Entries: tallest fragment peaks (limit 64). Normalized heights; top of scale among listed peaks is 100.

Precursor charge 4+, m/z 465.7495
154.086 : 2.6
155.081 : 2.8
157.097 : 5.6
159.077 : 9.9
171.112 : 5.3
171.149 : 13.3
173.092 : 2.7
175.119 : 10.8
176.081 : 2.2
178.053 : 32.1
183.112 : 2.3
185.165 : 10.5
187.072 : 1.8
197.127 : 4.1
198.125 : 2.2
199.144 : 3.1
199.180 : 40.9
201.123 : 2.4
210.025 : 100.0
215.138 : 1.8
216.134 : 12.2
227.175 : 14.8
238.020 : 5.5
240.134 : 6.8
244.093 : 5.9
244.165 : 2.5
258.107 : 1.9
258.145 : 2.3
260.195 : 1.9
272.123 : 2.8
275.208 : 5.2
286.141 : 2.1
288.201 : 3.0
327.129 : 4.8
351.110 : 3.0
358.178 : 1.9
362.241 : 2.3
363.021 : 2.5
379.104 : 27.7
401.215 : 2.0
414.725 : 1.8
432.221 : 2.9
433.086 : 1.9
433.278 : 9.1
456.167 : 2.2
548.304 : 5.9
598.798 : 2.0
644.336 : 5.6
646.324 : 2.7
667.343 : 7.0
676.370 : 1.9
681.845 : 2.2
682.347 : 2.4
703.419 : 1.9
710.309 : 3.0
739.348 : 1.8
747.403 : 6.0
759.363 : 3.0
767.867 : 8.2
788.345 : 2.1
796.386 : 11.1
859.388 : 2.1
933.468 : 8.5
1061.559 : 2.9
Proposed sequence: IIVGDATEKGEAQDASKK (99%)
Modified residues: none
Formula: C78H134N22O30
Calculated mass: 1858.9636 Da
Error: +2.8 ppm
Explained intensity: 28%
Backbone bonds with an ion: 13 of 17
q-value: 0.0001
Protein match: Splicing factor 45 (Rbm17, Q8JZX4)
Residues: 277-294
Organism: Mus musculus
Neutral mass: 1858.969 Da
Residues whose order the peaks leave open: T7-E8, G10-E11
Fragment ions: a2 = 199.180; b2 = 227.175; y4 = 433.278; y9 = 933.468; y15 2+ = 767.867; y7 = 747.403; y5 = 548.304; GDA internal = 244.093; y2 = 275.208; y15-NH3 2+ = 759.363; y10 = 1061.559; VGD internal = 272.123; y12 2+ = 646.324; y13 2+ isotope = 682.347; y3 = 362.241; y13 2+ = 681.845; GEA internal = 258.107; y6 = 676.370; y14 2+ = 739.348

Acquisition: Biological source: Mus musculus. Protease: trypsin. MS instrument: Q Exactive | fragmentation: HCD.